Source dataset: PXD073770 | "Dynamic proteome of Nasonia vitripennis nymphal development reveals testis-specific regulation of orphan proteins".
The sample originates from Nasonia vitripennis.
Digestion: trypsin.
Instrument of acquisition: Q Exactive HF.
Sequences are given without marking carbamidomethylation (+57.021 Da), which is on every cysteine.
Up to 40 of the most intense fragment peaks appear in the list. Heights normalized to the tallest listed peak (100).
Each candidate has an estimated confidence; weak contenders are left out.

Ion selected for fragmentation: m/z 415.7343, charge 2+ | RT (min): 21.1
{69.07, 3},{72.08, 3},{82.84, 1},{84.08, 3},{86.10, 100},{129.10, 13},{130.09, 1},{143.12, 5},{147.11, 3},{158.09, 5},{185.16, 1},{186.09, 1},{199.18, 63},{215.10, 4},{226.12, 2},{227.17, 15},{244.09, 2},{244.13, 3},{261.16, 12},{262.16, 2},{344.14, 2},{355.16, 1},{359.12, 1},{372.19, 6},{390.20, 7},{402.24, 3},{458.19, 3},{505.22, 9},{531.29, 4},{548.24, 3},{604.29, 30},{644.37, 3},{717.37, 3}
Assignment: IIVDENK - high, 99%
Modifications: none | Precursor error: -0.6 ppm | Bond coverage: 6 of 6 | Stretches of unproven order: none
Fragment assignments: 72.08 [V immonium] | 84.08 [K-NH3 immonium] | 86.10 [L/I immonium] | 129.10 [y1-H2O] | 130.09 [y1-NH3] | 147.11 [y1] | 199.18 [a2] | 215.10 [VD internal] | 227.17 [b2] | 244.09 [EN internal] | 244.13 [y2-NH3] | 261.16 [y2] | 344.14 [VDE internal] | 359.12 [DEN internal] | 372.19 [y3-H2O] | 390.20 [y3] | 458.19 [VDEN internal] | 505.22 [y4] | 604.29 [y5] | 717.37 [y6]